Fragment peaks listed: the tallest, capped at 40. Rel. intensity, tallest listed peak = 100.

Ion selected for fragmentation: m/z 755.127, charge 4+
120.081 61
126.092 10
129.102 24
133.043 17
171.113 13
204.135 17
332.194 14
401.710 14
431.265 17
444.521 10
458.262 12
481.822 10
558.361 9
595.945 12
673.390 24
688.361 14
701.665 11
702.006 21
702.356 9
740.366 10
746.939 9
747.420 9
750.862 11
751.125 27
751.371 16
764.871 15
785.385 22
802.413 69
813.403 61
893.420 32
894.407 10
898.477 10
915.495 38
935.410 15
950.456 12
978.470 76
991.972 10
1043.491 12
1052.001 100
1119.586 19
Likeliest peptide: (+42.01)-KFIQENIFGIC(+57.02)PHMTEDNKDLIQGK
Reliability: confident, 99%
Modified residues: acetylation on the N-terminus and carbamidomethylation on C11; Formula: C133H209N35O41S2; Bonds covered: 15 of 24; Source protein: Protein disulfide-isomerase A3 (PDIA3, P30101); Location: 234-258; Neutral mass: 3016.479 Da; Stretches of unproven order: F2-I3, Q4-E5, H13-D17, N18-K19, G24-K25
What each peak is:
* 120.081 = imm. F
* 129.102 = y1-H2O
* 133.043 = imm. C(cam)
* 171.113 = b1
* 204.135 = y2
* 332.194 = y3
* 401.710 = b6²⁺
* 431.265 = b3
* 458.262 = y8²⁺
* 558.361 = y5
* 595.945 = y15³⁺
* 673.390 = y6
* 688.361 = b5
* 701.665 = b17³⁺
* 750.862 = parent-NH3⁴⁺
* 764.871 = y13²⁺
* 785.385 = b6-NH3
* 802.413 = b6
* 813.403 = y14²⁺
* 893.420 = y15²⁺
* 898.477 = b7-NH3
* 915.495 = b7
* 978.470 = y17²⁺
* 1043.491 = b17-NH3²⁺
* 1052.001 = b17²⁺
* 1119.586 = b9

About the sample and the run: Sample species: Homo sapiens. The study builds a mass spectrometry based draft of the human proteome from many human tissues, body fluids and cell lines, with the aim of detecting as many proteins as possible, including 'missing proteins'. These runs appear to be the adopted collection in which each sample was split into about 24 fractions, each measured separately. Cleaved with trypsin. Peptide fragmentation: HCD.